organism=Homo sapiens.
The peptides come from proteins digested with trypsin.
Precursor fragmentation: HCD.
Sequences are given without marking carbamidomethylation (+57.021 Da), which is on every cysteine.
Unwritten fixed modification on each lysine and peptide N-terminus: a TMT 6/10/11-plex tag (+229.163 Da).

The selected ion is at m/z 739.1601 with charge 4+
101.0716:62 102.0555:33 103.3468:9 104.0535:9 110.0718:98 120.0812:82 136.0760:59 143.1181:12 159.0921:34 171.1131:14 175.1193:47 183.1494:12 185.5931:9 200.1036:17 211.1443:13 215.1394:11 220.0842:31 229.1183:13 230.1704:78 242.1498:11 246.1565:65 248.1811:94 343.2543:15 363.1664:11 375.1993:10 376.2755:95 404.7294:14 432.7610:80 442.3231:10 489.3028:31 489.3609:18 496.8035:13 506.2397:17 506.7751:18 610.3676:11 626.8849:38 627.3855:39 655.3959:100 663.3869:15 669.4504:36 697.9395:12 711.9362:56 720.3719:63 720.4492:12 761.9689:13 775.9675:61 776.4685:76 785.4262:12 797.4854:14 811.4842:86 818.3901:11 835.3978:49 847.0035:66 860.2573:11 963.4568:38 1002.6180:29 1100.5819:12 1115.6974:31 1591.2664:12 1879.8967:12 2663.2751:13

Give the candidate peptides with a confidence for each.
LVNLYGLLHGLQAAVAQQDTLMEAR - firm

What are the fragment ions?
101.0716 -> Imm-Q; 102.0555 -> Imm-E; 104.0535 -> Imm-M; 110.0718 -> Imm-H; 136.0760 -> Imm-Y; 143.1181 -> internal-GL-CO; 171.1131 -> internal-GL; 175.1193 -> y1; 200.1036 -> internal-QA; 215.1394 -> internal-TL; 230.1704 -> whole tag; 242.1498 -> internal-LQ; 246.1565 -> y2; 343.2543 -> b1; 375.1993 -> y3; 442.3231 -> b2; 506.2397 -> y4; 626.8849 -> b9++; 627.3855 -> b9++ iso1; 655.3959 -> b10++; 669.4504 -> b4; 711.9362 -> b11++; 720.3719 -> y6; 775.9675 -> b12++; 776.4685 -> b12++ iso1; 811.4842 -> b13++; 835.3978 -> y7; 847.0035 -> b14++; 963.4568 -> y8; 1002.6180 -> b7; 1115.6974 -> b8

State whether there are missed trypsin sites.
No site was missed.

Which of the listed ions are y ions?
y1, y2, y3, y4, y6, y7 and y8.

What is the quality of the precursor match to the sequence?
Calculation gives m/z 739.1587, hence an error of +1.9 ppm.

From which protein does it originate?
Rho guanine nucleotide exchange factor 2 (ARHGEF2, Q92974), residues 742 to 766.